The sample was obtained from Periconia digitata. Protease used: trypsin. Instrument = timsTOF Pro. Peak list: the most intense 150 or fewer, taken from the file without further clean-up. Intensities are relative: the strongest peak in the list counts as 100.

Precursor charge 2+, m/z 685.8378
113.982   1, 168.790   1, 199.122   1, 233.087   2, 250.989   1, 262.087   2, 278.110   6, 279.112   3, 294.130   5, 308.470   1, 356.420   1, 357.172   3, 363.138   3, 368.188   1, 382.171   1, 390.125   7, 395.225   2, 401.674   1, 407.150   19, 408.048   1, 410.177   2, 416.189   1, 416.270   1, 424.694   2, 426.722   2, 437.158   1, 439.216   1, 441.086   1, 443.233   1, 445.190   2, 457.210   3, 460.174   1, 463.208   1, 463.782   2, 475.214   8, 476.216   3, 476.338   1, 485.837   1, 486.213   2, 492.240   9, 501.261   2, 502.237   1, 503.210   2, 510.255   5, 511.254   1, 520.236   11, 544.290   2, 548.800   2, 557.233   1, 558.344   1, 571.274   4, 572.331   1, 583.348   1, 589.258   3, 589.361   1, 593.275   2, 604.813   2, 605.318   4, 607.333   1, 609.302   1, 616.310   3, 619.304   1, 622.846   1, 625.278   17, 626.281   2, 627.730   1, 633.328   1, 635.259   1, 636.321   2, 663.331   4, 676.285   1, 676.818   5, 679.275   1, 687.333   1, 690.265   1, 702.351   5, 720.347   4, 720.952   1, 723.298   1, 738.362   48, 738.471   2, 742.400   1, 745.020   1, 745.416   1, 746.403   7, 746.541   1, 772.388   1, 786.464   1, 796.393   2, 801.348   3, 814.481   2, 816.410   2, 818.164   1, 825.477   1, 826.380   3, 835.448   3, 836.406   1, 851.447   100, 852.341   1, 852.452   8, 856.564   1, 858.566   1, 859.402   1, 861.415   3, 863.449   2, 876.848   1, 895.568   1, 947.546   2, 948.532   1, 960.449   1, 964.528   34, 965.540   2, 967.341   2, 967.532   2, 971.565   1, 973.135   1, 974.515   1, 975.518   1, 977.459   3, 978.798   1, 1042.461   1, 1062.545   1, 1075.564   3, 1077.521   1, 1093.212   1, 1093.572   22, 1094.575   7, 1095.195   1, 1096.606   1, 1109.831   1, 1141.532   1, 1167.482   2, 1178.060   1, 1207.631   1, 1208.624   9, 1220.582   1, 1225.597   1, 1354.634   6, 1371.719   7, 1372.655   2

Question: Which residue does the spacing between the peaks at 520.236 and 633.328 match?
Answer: The gap equals 113.092 and corresponds to leucine or isoleucine (L/I), which has a residue mass of 113.084.

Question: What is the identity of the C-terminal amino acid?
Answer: It is lysine (K).

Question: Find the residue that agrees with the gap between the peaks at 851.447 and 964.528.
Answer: The spacing comes out at 113.081. That corresponds to leucine or isoleucine (L/I), residue mass 113.084.

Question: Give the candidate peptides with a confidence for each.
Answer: YNEILLDDTFK
ID confidence: 0.99

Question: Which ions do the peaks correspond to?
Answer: 395.225 is y3 | 510.255 is y4 | 625.278 is y5 | 738.362 is y6 | 851.447 is y7 | 964.528 is y8 | 1093.572 is y9 | 278.110 is b2 | 407.150 is b3 | 520.236 is b4 | 633.328 is b5 | 746.403 is b6 | 492.240 is y4-H2O | 720.347 is y6-H2O | 1075.564 is y9-H2O | 390.125 is b3-NH3 | 503.210 is b4-NH3 | 357.172 is NEI internal | 445.190 is LDDT internal | 511.254 is y4 13C | 626.281 is y5 13C | 852.452 is y7 13C | 965.540 is y8 13C | 1094.575 is y9 13C

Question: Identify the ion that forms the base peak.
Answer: The peak at m/z 851.447 is y7: the last 7 residues (LLDDTFK), charge 1+.

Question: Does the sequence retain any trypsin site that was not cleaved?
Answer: It has none.

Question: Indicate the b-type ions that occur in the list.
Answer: b2, b3, b4, b5 and b6.